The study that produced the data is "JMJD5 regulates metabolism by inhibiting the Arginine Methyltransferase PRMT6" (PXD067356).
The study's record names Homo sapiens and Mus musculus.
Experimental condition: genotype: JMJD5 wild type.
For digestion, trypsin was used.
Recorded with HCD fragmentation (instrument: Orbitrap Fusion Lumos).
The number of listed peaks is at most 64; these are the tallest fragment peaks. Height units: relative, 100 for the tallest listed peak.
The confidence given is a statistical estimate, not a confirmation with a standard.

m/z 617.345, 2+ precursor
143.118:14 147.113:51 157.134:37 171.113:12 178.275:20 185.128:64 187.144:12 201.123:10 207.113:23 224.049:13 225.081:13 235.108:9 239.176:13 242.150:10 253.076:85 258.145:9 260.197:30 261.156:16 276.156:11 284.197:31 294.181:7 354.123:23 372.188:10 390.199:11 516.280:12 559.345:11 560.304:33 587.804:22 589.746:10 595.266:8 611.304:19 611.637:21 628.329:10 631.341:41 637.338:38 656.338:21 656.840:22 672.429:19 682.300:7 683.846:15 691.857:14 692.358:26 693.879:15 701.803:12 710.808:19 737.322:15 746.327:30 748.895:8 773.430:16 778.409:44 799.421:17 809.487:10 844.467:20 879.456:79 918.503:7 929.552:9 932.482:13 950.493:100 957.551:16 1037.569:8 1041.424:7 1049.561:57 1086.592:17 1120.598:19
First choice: LAVATFAGIENK - firm, 99%
Elemental formula: C56H92N14O17
Theoretical neutral mass: 1232.6765 Da
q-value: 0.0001
Matched peaks:
- y1, 147.113
- y2, 261.156
- y3, 390.199
- y5, 560.304
- y6, 631.341
- y7, 778.409
- y8, 879.456
- y9, 950.493
- y10, 1049.561
- y11, 1120.598
- b2, 185.128
- b3, 284.197
- y3-H2O, 372.188
- y9-H2O, 932.482
- y10-H2O^2+, 516.280
- a2, 157.134
- int. AV-CO, 143.118
- int. AV, 171.113
- int. AVA, 242.150